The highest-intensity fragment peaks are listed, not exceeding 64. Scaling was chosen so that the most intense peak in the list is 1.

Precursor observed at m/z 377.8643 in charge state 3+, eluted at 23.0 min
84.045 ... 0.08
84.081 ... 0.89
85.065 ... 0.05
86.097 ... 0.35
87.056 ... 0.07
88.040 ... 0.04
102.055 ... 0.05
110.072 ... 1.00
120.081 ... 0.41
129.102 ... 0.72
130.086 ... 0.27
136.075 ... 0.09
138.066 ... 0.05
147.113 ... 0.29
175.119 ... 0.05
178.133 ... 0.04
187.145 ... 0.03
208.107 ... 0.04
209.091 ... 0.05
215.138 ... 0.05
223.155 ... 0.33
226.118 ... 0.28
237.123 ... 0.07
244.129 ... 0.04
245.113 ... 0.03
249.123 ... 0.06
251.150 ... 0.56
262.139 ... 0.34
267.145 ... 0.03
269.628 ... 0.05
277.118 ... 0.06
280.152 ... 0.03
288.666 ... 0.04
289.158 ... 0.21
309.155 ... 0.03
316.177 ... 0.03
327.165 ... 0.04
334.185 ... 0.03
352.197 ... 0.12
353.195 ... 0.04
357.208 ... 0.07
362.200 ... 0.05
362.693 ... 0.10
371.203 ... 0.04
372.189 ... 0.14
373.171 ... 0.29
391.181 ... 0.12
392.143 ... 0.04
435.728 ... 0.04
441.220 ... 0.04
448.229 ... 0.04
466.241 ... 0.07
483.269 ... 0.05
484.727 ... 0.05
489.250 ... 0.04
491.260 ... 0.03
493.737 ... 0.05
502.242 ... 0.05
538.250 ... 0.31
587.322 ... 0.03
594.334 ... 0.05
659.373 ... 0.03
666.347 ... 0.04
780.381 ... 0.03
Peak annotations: 147.11 (y1 +K), 262.14 (y2 +D), 391.18 (y3 +E), 538.25 (y4 +F), 269.63 (y4++), 666.35 (y5 +K), 780.38 (y6 +N), 441.22 (y7++ +T), 251.15 (b2 +HL), 352.20 (b3 +T), 466.24 (b4 +N), 594.33 (b5 +K), 371.20 (b6++ +F), 435.73 (b7++ +E), 129.10 (y1-H2O), 130.09 (y1-NH3), 244.13 (y2-H2O), 245.11 (y2-NH3), 373.17 (y3-H2O), 489.25 (y8-NH3++), 334.19 (b3-H2O), 448.23 (b4-H2O), 288.67 (b5-H2O++), 289.16 (b5-NH3++), 362.20 (b6-H2O++), 362.69 (b6-NH3++), 484.73 (b8-NH3++), 223.16 (a2), 372.19 (prec-NH3+++), 187.15 (internal LT-CO), 215.14 (internal LT), 249.12 (internal FE-CO), 277.12 (internal FE), 392.14 (internal FED), 491.26 (internal TNKF), 84.05 (immonium E-H2O), 84.08 (immonium K-NH3), 86.10 (immonium L/I), 87.06 (immonium N), 88.04 (immonium D), 102.06 (immonium E), 110.07 (immonium H), 120.08 (immonium F)
Proposed peptides:
1. HLTNKFEDK: firm
Modifications: none
Calculated mass: 1130.5720 Da
Mass error: -0.8 ppm
Backbone bonds with an ion: 7 of 8
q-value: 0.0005
Specificity: one end was not made by the enzyme
Stretches of unproven order: H1-L2

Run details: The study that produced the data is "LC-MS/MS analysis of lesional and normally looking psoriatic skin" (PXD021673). The biological source of the sample is Homo sapiens. The protein sample was treated with trypsin for digestion. Precursors were fragmented using HCD; instrument: Q Exactive.